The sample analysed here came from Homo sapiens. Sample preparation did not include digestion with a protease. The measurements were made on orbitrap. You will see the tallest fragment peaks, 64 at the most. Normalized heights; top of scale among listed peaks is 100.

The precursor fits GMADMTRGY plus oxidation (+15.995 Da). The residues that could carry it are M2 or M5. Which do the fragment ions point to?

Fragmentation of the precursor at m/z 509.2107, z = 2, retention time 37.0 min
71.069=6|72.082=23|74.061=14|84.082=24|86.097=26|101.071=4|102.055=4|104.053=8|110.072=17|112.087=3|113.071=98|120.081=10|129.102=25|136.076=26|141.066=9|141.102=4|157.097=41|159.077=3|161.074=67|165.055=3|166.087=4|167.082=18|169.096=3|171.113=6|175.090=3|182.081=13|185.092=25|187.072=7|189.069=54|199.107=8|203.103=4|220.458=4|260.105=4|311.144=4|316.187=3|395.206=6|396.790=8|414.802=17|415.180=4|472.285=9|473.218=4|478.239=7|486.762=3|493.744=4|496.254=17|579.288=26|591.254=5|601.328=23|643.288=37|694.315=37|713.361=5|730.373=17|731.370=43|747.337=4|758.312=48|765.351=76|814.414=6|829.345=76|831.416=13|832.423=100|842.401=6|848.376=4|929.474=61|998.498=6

The modification must be on M5, not on M2, to fit b2 at 189.069, y6 at 758.312 and y7 at 829.345. The position is M5, as in GMADM(ox)TRGY.

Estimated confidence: 0.99
Peak assignments:
T immonium	74.061
M immonium	104.053
R-NH3 immonium	112.087
Y immonium	136.076
a2	161.074
y1	182.081
b2	189.069
b3	260.105
y3	395.206
y7++	415.180
y4-H2O	478.239
y4	496.254
y5-CH4SO	579.288
y5	643.288
y6-CH4SO	694.315
y6	758.312
y7-CH4SO	765.351
y7	829.345
Probably mixed in: SPTEERPTV [z=2] - b2 185.092, y3 316.187, y4 472.285, y5 601.328, y6 730.373, y7 831.416